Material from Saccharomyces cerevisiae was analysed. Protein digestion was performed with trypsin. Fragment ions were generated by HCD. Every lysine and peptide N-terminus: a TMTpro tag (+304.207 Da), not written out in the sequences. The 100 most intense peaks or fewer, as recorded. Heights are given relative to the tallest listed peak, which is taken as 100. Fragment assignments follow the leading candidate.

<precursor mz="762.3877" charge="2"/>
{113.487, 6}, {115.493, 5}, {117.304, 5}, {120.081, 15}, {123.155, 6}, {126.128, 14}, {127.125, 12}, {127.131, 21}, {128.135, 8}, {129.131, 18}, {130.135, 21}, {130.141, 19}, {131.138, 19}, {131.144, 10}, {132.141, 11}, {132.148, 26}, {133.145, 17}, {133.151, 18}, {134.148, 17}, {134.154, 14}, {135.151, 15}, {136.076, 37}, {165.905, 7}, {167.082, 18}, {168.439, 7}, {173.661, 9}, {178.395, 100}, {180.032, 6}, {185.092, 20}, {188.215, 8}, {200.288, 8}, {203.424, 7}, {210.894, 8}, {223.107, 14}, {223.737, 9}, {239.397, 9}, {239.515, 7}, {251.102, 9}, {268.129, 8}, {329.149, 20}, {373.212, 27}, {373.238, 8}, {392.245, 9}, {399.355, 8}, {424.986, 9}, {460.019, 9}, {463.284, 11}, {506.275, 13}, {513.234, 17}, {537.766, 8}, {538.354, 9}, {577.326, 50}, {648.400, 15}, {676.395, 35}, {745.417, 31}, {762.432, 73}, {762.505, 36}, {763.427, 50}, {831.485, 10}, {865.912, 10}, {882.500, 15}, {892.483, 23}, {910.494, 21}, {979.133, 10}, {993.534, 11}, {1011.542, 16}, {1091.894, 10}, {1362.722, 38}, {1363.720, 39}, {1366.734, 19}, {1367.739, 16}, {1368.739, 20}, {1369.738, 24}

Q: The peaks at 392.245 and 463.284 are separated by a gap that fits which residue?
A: The spacing comes out at 71.039. That corresponds to alanine (A), residue mass 71.037.

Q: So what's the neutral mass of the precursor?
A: The neutral mass is 1522.761 Da, from (m/z − 1.00728) × 2.

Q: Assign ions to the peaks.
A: 329.149 is y2 | 513.234 is y4 | 392.245 is b1 | 463.284 is b2 | 577.326 is b3 | 676.395 is b4 | 910.494 is b6 | 1011.542 is b7 | 745.417 is b5-H2O | 892.483 is b6-H2O | 993.534 is b7-H2O | 648.400 is a4 | 882.500 is a6 | 120.081 is immonium F | 136.076 is immonium Y | 126.128 is reporter ion | 127.125 is reporter ion | 127.131 is reporter ion | 128.135 is reporter ion | 129.131 is reporter ion | 130.135 is reporter ion | 130.141 is reporter ion | 131.138 is reporter ion | 131.144 is reporter ion | 132.141 is reporter ion | 132.148 is reporter ion | 133.145 is reporter ion | 133.151 is reporter ion | 134.148 is reporter ion | 134.154 is reporter ion | 135.151 is reporter ion

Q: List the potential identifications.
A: {"SANVSFTPSYF": "near certain, 99%"}

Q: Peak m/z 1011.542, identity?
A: The signal at m/z 1011.542 is annotated b7: the first 7 residues (SANVSFT), charge 1+.

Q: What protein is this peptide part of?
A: Nucleolar protein NET1 (NET1, P47035), residues 56 to 66.

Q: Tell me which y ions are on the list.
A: y2 and y4.